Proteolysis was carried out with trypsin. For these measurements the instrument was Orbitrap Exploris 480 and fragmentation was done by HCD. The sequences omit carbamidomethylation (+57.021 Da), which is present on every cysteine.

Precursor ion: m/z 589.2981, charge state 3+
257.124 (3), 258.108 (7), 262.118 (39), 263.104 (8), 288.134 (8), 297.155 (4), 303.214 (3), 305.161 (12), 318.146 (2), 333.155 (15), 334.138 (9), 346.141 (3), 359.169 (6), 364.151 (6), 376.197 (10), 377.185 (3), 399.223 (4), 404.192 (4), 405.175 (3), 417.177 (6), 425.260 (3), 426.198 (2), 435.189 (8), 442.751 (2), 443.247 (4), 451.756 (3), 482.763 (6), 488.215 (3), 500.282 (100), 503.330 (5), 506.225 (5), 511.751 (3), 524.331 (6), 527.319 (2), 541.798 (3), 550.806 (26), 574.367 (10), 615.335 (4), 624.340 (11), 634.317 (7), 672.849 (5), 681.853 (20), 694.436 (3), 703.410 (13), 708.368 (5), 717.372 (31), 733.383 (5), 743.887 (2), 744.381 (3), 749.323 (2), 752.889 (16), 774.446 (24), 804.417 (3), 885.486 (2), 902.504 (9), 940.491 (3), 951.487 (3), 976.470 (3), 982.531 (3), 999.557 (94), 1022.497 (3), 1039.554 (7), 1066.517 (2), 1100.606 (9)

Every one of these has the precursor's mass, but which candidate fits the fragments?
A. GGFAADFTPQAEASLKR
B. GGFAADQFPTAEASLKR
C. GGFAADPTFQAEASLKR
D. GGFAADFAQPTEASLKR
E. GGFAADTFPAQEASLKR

Choice A, GGFAADFTPQAEASLKR.

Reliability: firm, 99%
Peak labels: 303.214 = y(2)+, 503.330 = y(4)+, 574.367 = y(5)+, 703.410 = y(6)+, 774.446 = y(7)+, 902.504 = y(8)+, 451.756 = y(8)++, 999.557 = y(9)+, 500.282 = y(9)++, 1100.606 = y(10)+, 550.806 = y(10)++, 624.340 = y(11)++, 681.853 = y(12)++, 717.372 = y(13)++, 752.889 = y(14)++, 262.118 = b(3)+, 333.155 = b(4)+, 404.192 = b(5)+, 885.486 = y(8)-NH3+, 442.751 = y(8)-H2O++, 443.247 = y(8)-NH3++, 982.531 = y(9)-NH3+, 541.798 = y(10)-H2O++, 615.335 = y(11)-H2O++, 672.849 = y(12)-H2O++, 708.368 = y(13)-H2O++, 743.887 = y(14)-H2O++, 744.381 = y(14)-NH3++, 749.323 = b(8)-H2O+, 305.161 = a(4)+, 376.197 = a(5)+, 258.108 = AAD internal, 263.104 = DF internal, 297.155 = PQA internal, 334.138 = ADF internal, 346.141 = DFT-H2O internal, 364.151 = DFT internal, 405.175 = FAAD internal, 426.198 = PQAE internal, 435.189 = ADFT internal